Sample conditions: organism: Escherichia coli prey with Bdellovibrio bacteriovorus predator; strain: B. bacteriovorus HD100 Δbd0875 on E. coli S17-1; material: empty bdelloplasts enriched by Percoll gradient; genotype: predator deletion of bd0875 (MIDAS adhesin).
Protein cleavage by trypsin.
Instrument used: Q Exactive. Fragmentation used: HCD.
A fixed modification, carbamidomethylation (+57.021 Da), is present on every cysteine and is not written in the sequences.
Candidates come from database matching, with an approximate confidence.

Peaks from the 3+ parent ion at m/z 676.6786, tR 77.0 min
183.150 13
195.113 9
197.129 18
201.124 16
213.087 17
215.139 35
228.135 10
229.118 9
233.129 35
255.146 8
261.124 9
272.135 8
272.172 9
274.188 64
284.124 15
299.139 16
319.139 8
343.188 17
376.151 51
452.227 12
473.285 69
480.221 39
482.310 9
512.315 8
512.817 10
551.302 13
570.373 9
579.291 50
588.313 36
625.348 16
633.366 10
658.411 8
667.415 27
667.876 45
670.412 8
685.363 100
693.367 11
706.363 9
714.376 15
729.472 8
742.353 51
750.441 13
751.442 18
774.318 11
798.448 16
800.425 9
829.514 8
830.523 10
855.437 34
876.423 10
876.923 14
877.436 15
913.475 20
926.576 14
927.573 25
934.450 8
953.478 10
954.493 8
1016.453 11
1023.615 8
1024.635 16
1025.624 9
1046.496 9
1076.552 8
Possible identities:
1) DVQHVYLPYDLPDALNR - secure
PTMs: none; Chemical formula: C92H138N24O28; Mass error: +1.3 ppm; Share of listed intensity explained: 42%; Cleavages seen: 9 of 16
Assignments:
473.285	y4
588.313	y5
685.363	y6
343.188	y6++
798.448	y7
913.475	y8
480.221	b4
579.291	b5
742.353	b6
855.437	b7
272.135	y2-NH3
452.227	a4
284.124	int PDA
376.151	int PYD